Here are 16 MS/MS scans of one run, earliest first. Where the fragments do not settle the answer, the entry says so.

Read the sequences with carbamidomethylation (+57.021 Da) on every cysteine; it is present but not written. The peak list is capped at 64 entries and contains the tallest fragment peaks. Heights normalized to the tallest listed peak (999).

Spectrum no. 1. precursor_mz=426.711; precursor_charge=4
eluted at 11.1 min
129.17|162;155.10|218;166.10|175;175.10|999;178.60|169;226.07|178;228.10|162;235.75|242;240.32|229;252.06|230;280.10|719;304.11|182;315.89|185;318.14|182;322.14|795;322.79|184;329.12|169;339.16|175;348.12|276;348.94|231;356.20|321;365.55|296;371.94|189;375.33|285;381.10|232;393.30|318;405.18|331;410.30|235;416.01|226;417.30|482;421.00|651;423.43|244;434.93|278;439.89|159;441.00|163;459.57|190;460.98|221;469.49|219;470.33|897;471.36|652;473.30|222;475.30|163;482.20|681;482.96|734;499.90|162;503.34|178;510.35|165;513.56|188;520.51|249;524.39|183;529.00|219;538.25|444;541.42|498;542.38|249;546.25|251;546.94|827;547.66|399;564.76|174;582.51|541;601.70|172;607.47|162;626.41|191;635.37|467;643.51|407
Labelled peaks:
  175.10 y_1 +R
  304.11 y_2 +E
  375.33 y_3 +A
  538.25 y_4 +Y
  635.37 y_5 +P
  482.20 y_8 2+ +N[Deamidated]GR
  322.14 y_8 3+
  546.94 y_9 2+ +E
  582.51 y_10 2+ +A
  228.10 b_2 +RA
  356.20 b_3 +Q
  470.33 b_4 +N
  235.75 b_4 2+
  541.42 b_5 +A
  129.17 a_1
Proposed peptide: RAQNAAEN[Deamidated]GRPYAER (0.98)

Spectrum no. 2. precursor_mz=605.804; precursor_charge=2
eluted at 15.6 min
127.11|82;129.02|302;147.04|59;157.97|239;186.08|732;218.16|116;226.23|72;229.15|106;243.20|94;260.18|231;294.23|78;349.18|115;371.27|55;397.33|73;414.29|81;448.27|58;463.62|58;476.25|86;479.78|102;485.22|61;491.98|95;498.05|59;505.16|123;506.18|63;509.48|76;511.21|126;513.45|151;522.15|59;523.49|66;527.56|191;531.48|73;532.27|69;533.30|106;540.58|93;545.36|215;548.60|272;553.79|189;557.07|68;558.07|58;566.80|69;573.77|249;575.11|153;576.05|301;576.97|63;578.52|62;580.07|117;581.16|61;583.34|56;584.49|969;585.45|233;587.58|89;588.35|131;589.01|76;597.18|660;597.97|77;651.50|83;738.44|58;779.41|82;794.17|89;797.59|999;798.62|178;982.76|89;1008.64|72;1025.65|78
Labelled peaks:
  147.04 y_1 +K
  218.16 y_2 +A
  349.18 y_3 +M
  448.27 y_4 +V
  797.59 y_7 +PDH
  982.76 y_9 +GK
  491.98 y_9 2+
  527.56 y_10 2+ +A
  157.97 b_1 +[Carbamyl]-N
  229.15 b_2 +A
  414.29 b_4 +GK
  511.21 b_5 +P
  129.02 y_1-H2O
  779.41 y_7-H2O
  397.33 b_4-NH3
  597.18 precursor-H2O 2+
  798.62 y_7 isotope
Proposed peptide: [Carbamyl]-NAGKPDHVMAK (0.65); NAGK[Carbamyl]PDHVMAK (0.10)
These differ only in where the modification sits.

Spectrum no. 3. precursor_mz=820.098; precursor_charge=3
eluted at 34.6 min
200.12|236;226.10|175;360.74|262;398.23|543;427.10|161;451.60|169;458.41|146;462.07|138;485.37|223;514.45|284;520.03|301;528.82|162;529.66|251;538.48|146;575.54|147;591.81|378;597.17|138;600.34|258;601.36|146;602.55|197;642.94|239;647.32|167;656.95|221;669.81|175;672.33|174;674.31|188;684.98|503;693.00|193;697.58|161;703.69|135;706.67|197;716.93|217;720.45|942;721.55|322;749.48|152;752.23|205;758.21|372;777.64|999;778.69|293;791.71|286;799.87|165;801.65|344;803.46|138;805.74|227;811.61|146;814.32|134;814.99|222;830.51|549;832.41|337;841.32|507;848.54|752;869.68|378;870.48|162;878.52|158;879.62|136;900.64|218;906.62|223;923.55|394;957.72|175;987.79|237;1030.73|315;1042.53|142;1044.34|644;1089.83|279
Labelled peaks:
  398.23 y_4
  720.45 y_8
  360.74 y_8 2+
  777.64 y_9 +G
  848.54 y_10 +A
  1089.83 y_13 +AGL
  520.03 y_18 3+
  758.21 y_25 3+
  485.37 b_5
  900.64 b_9
  591.81 b_12 2+ +GPK
  684.98 b_14 2+ +GE
  805.74 b_17 2+ +AGL
  841.32 b_18 2+ +A
  869.68 b_19 2+ +G
  1030.73 b_23 2+
  957.72 b_10 or b_21-H2O 2+
  721.55 y_8 isotope
  778.69 y_9 isotope
Proposed peptide: GEQGLKGETGPKGEAGLAGPPGAPGPK selected as M+1 (0.90)

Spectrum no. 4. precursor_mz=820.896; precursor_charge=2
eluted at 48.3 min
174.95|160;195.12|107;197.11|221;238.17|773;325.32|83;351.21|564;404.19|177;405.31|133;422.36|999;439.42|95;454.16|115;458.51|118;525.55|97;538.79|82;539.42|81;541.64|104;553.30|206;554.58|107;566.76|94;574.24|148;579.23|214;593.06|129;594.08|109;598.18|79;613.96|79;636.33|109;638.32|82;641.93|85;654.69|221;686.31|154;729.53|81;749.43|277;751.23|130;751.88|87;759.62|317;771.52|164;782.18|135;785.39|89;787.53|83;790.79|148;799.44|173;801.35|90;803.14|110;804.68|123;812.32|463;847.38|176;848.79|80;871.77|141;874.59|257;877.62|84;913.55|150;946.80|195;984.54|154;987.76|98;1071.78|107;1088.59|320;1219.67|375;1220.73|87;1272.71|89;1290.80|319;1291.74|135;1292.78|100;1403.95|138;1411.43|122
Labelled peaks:
  174.95 y_1 +R
  574.24 y_5
  759.62 y_7 +QG
  874.59 y_8 +D
  987.76 y_9 +I
  1088.59 y_10 +T
  1219.67 y_11 +M
  1290.80 y_12 +A
  1403.95 y_13 +L
  238.17 b_2 +[Carbamyl]-GH
  351.21 b_3 +L
  422.36 b_4 +A
  553.30 b_5 +M
  1272.71 y_12-H2O
  404.19 b_4-H2O
  636.33 b_6-H2O
  749.43 b_7-H2O
  812.32 precursor-H2O 2+
  1220.73 y_11 isotope
  1291.74 y_12 isotope
Proposed peptide: [Carbamyl]-GHLAMTIDQGPSQSR (0.90)

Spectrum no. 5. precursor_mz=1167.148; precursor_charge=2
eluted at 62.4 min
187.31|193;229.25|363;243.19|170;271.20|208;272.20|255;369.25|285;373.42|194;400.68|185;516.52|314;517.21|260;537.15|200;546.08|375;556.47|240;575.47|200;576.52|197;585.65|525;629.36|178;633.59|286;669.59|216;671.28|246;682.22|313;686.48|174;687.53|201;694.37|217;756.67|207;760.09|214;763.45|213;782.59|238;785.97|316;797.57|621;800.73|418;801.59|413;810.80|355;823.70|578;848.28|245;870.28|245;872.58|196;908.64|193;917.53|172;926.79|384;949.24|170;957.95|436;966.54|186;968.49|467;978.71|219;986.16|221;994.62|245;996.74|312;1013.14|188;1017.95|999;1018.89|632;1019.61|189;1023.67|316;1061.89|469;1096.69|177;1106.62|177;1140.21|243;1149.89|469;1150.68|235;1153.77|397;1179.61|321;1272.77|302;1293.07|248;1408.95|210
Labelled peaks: -
Proposed peptide: unidentified

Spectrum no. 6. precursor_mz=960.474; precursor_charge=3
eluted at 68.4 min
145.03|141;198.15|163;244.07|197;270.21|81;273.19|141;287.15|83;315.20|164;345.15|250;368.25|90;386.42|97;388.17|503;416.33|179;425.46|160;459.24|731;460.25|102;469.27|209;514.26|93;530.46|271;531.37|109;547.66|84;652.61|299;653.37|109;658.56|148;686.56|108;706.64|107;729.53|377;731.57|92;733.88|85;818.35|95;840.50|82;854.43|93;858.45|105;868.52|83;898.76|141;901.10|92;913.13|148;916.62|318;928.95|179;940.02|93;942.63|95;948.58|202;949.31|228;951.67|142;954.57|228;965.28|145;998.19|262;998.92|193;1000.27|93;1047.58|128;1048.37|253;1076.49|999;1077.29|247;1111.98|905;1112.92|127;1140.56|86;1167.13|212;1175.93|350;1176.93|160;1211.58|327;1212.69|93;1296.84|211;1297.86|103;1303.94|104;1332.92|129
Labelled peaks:
  425.46 y_3 +IHR
  706.64 y_6 +PAI
  1303.94 y_11
  652.61 y_11 2+
  818.35 y_14 2+ +TET
  948.58 y_16 2+ +CT
  998.19 y_17 2+ +V
  1047.58 y_18 2+ +V
  1076.49 y_19 2+ +G
  1111.98 y_20 2+ +A
  1175.93 y_21 2+ +Q
  1211.58 y_22 2+ +A
  1332.92 y_25 2+ +GDA
  145.03 b_1 +[Carbamyl]-T
  273.19 b_3 +AG
  388.17 b_4 +D
  459.24 b_5 +A
  530.46 b_6 +A
  658.56 b_7 +Q
  198.15 b_2-H2O
  729.53 b_8 or b_15-H2O 2+
  868.52 y_15 2+ or b_10-NH3
  460.25 b_5 isotope
  531.37 b_6 isotope
Proposed peptide: [Carbamyl]-TAGDAAQAGVVCTTETPSLHYPAIIHR (0.90)

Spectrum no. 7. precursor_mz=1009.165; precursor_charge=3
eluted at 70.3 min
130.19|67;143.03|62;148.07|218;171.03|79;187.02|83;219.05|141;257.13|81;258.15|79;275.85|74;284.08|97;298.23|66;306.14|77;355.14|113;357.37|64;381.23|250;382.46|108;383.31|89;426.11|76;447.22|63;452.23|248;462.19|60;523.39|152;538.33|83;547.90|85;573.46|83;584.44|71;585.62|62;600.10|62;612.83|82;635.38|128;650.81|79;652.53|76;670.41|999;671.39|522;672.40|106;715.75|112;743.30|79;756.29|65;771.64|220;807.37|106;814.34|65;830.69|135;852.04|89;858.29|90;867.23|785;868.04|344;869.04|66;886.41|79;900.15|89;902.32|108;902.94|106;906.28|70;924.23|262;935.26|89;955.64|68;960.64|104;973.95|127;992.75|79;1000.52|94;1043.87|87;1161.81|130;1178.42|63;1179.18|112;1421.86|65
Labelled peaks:
  148.07 y_1 +E
  219.05 y_2 +A
  573.46 y_6
  670.41 y_7 +P
  584.44 b_6
  743.30 b_14 2+
  807.37 b_15 2+ +Q
  1178.42 b_22 2+
  671.39 y_7 isotope
Proposed peptide: SLGLNVELTSSKQQQAANDQIEPPADAAE selected as M+1 (0.90)

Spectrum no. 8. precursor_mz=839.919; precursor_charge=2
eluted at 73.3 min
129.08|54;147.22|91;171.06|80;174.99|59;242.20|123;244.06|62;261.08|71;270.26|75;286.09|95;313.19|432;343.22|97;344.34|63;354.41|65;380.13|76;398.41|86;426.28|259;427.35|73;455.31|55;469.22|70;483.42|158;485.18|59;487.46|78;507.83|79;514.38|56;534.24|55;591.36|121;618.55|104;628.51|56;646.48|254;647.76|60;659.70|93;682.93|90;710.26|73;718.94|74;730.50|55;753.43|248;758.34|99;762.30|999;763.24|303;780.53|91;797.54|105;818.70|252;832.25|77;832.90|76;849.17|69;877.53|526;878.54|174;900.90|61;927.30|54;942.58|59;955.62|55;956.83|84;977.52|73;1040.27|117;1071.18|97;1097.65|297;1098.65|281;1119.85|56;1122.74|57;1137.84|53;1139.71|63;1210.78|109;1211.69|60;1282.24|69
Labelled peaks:
  147.22 y_1 +K
  780.53 y_6
  877.53 y_7 +P
  1097.65 y_9 +GY
  1210.78 y_10 +I
  762.30 y_14 2+
  398.41 b_4
  469.22 b_5 +A
  313.19 a_3
  878.54 y_7 isotope
  1211.69 y_10 isotope
Proposed peptide: [Carbamyl]-IPSGAIGYPMTYTHK (0.90)

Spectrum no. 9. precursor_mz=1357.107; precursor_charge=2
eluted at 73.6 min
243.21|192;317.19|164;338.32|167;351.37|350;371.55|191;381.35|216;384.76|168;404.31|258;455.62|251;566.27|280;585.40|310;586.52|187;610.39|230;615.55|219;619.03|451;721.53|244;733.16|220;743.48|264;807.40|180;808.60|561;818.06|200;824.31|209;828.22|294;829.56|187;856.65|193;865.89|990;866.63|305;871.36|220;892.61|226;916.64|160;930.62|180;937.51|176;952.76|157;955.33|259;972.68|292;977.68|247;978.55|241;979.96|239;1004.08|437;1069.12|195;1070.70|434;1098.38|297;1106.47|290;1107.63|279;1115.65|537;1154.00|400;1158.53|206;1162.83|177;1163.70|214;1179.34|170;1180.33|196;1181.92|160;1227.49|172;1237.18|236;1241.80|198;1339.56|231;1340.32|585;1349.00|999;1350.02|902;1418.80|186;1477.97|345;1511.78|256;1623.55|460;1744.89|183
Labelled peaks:
  381.35 y_3 +FSK
  585.40 y_5 +GF
  1106.47 y_10
  733.16 y_13 2+ +DEN
  1179.34 y_21 2+
  243.21 b_2 +EL
  338.32 b_3-H2O
  743.48 y_7 or b_6-NH3
Proposed peptide: ELLQEFDQSASDENHPESAGFFSK selected as M+1 (0.25); ELLQEFDQ[Deamidated]SASDENHPESAGFFSK (0.05); ELLQEFDQSASDEN[Deamidated]HPESAGFFSK (0.05)

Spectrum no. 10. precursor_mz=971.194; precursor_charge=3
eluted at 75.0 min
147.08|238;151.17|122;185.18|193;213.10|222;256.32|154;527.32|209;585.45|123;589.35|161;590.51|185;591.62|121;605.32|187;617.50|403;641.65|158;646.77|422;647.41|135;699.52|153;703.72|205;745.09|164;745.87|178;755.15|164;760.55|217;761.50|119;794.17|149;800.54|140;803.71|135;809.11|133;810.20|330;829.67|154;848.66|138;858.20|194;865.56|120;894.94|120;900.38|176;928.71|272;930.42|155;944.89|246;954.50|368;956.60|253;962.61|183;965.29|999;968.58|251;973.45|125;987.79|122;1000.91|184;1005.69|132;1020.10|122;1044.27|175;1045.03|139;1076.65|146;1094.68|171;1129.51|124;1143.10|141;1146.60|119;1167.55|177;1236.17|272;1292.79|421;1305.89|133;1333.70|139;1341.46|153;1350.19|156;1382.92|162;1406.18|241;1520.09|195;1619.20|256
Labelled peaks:
  147.08 y_1 +K
  617.50 y_6
  1005.69 y_9 +EMK
  1292.79 y_12 +GTE
  1350.19 y_25 2+
  900.38 y_25 3+
  590.51 b_11 2+
  1406.18 b_13 +LL
  703.72 b_13 2+
  1520.09 b_14 +N
  760.55 b_14 2+
  1619.20 b_15 +V
  1333.70 b_25 2+
  1382.92 b_26 2+ +V
  829.67 b_16-H2O 2+
  185.18 a_2
  646.77 b_12 2+ or y_12 2+
  810.20 y_15 2+ or b_15 2+
  944.89 y_18 2+ or b_18-H2O 2+
  965.29 precursor-H2O 3+
Proposed peptide: IVLDVERPTVGLLNVGTEEMKGNEAVK selected as M+1 (0.98)

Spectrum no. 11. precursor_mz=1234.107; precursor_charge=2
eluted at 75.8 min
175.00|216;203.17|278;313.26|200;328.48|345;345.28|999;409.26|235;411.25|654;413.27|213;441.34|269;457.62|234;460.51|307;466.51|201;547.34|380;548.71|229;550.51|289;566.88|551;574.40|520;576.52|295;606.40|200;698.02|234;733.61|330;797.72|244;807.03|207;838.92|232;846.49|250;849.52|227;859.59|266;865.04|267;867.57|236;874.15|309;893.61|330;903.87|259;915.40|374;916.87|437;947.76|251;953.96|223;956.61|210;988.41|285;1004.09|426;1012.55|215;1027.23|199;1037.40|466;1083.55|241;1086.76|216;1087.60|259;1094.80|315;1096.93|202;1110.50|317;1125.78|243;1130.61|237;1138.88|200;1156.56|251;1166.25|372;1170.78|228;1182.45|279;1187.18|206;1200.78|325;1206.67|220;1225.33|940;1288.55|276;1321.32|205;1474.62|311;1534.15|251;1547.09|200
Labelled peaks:
  345.28 y_3 +GLR
  460.51 y_4 +N[Deamidated]
  606.40 b_6
  893.61 b_9 +ETG
  1206.67 b_12 +LAE
  1225.33 precursor-H2O 2+
Proposed peptide: HAGGPWETGLAETQQTLVMN[Deamidated]GLR (0.35)

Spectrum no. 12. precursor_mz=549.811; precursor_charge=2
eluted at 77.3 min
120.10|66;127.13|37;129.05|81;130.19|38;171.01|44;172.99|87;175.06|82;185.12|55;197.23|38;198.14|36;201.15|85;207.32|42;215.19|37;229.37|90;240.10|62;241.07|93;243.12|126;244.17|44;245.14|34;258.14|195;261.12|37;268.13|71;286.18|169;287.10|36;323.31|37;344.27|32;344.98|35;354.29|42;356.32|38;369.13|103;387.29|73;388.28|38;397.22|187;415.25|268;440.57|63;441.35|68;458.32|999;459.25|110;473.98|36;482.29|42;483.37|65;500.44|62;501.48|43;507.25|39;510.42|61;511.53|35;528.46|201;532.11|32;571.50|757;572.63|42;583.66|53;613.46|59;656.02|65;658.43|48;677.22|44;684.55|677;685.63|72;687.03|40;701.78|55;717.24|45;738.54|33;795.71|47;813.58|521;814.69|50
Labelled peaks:
  175.06 y_1 +R
  458.32 y_4 +PVS
  571.50 y_5 +I
  684.55 y_6 +I
  813.58 y_7 +E
  172.99 b_2 +N[Deamidated]G
  286.18 b_3 +L
  415.25 b_4 +E
  528.46 b_5 +I
  738.54 b_7 +IP
  344.27 y_3-NH3
  441.35 y_4-NH3
  268.13 b_3-H2O
  397.22 b_4-H2O
  258.14 a_3
  387.29 a_4
  613.46 a_6
  459.25 y_4 isotope
  572.63 y_5 isotope
  685.63 y_6 isotope
  814.69 y_7 isotope
Proposed peptide: N[Deamidated]GLEIIPVSR (0.99)

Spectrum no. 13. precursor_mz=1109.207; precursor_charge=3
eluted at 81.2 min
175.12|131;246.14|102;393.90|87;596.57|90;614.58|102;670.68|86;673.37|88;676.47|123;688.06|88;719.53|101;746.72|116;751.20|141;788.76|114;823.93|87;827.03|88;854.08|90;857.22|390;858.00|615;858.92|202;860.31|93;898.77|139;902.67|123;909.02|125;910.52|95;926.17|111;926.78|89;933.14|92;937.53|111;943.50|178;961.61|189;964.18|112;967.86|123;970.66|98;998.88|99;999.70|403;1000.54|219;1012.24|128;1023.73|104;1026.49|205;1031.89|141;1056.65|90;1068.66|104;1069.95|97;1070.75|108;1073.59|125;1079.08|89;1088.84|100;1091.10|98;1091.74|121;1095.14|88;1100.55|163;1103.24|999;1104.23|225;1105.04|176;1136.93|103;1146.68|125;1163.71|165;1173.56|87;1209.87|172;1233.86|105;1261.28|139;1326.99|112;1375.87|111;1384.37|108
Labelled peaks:
  175.12 y_1 +R
  246.14 y_2 +A
  1031.89 y_9
  926.17 y_17 2+
  860.31 b_7
  1146.68 b_11
  1068.66 b_20 2+
  898.77 y_8-H2O
  1103.24 precursor-H2O 3+
Proposed peptide: QQQSSDWGAGTLSQAQIDYAASDVLHLHAAR selected as M+1 (0.30)

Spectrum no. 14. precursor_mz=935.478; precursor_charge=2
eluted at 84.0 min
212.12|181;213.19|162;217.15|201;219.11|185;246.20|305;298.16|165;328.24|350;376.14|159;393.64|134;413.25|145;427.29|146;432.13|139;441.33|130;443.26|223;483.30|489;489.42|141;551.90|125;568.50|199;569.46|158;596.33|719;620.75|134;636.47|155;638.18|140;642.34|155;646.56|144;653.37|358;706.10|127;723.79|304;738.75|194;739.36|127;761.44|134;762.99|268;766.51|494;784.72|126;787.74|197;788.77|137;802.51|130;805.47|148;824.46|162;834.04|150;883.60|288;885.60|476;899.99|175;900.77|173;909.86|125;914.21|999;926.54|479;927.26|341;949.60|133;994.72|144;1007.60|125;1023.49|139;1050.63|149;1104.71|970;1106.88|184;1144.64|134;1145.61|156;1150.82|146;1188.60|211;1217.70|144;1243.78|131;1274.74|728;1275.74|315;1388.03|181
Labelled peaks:
  246.20 y_2 +AR
  761.44 y_7
  1007.60 y_9 +VF
  1104.71 y_10 +P
  1217.70 y_11 +L
  1274.74 y_12 +G
  638.18 y_12 2+
  762.99 y_14 2+ +HL
  885.60 y_17 2+ +GST
  483.30 b_5
  596.33 b_6 +L
  653.37 b_7 +G
  766.51 b_8 +L
  328.24 b_4-H2O
  217.15 a_3
  926.54 precursor-H2O 2+
  1275.74 y_12 isotope
Proposed peptide: [Carbamyl]-GGSTHLGLPVFDTVAEAR (0.80)

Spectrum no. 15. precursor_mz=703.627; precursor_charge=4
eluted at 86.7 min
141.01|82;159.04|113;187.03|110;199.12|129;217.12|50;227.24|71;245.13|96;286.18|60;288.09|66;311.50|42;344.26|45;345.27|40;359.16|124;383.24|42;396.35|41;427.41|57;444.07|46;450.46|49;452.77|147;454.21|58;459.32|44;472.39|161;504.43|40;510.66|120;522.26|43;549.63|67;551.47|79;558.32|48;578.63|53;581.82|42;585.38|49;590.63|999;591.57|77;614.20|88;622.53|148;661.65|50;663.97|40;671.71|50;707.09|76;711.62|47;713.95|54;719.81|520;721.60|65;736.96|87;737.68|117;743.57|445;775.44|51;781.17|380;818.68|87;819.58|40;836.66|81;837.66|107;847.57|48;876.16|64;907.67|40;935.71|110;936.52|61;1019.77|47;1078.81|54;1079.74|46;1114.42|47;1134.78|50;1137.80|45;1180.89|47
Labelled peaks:
  450.46 y_3 +FKR
  549.63 y_4 +V
  847.57 y_7 +QGL
  452.77 y_8 2+ +G
  1019.77 y_9 +N[Deamidated]
  510.66 y_9 2+
  1134.78 y_10 +D
  1078.81 y_19 2+
  1114.42 y_20 2+ +A
  743.57 y_20 3+
  781.17 y_21 3+ +L
  187.03 b_2 +AD
  359.16 b_4 +GD
  472.39 b_5 +L
  585.38 b_6 +L
  454.21 b_5-H2O
  719.81 y_19 3+ or y_6
  818.68 y_14 2+ or y_22 3+
  159.04 imm(W)
Proposed peptide: ADGDLLAPGRPLTLTWDN[Deamidated]GQGLVFKR (0.98)

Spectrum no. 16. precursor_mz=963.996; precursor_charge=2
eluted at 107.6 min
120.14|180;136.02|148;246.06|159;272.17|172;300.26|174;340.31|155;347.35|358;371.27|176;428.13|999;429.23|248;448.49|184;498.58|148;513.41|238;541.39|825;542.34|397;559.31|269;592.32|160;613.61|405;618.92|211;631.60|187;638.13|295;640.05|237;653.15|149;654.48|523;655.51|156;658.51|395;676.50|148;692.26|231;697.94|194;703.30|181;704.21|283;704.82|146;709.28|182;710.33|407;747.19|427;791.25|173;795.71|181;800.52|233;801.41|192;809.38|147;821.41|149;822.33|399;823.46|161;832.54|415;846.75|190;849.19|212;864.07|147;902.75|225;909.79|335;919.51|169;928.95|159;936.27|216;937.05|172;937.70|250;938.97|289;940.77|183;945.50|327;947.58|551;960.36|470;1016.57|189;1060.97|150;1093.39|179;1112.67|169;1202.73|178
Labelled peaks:
  347.35 y_3 +TAR
  658.51 y_6 +PTL
  945.50 y_9 +GDD
  1016.57 y_10 +A
  1202.73 y_12 +GE
  371.27 b_3 +[Carbamyl]-LVD
  428.13 b_4 +G
  541.39 b_5 +L
  654.48 b_6 +L
  513.41 a_5
  429.23 b_4 isotope
  542.34 b_5 isotope
  655.51 b_6 isotope
Proposed peptide: [Carbamyl]-LVDGLLAGEAGDDPTLTAR (0.90)

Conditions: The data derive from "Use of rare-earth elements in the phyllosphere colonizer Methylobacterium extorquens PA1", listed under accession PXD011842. Sample: Methylorubrum extorquens PA1. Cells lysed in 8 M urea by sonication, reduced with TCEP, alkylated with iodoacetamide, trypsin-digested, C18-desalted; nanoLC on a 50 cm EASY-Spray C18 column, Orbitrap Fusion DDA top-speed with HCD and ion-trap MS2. The sample: strain: PA1; material: bacterial cells. Cleaved with trypsin. The instrument in this experiment was Orbitrap Fusion; ions were fragmented by HCD. Fragment tolerance: 0.5 m/z.